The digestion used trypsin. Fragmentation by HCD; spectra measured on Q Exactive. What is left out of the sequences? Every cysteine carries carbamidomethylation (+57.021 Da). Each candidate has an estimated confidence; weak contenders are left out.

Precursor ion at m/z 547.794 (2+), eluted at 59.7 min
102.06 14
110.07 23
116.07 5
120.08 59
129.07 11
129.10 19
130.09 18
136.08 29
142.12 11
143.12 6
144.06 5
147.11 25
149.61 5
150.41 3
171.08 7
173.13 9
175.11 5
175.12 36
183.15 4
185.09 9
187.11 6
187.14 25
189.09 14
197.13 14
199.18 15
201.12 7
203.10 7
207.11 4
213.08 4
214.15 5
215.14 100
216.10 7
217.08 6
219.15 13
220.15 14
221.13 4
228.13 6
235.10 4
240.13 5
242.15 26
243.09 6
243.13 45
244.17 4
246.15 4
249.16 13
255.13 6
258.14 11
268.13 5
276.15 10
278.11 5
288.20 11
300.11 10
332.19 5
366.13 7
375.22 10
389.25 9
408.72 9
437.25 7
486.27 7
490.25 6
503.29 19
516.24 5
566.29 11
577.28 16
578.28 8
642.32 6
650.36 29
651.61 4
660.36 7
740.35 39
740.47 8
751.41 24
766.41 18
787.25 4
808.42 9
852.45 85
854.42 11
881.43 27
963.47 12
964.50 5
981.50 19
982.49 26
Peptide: IETTFNTLR
Posterior probability: 99%
PTMs: none
Chemical formula: C48H79N13O16
Calculated monoisotopic mass: 1093.5768 Da
Cleavages seen: 8 of 8
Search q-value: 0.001
Neutral mass: 1093.573 Da
Order not shown by the fragments: none
Annotated peaks:
- 102.06: immonium E
- 120.08: immonium F
- 175.12: y1
- 215.14: a2
- 243.13: b2
- 288.20: y2
- 389.25: y3
- 486.27: y4-NH3
- 503.29: y4
- 650.36: y5
- 751.41: y6
- 852.45: y7
- 981.50: y8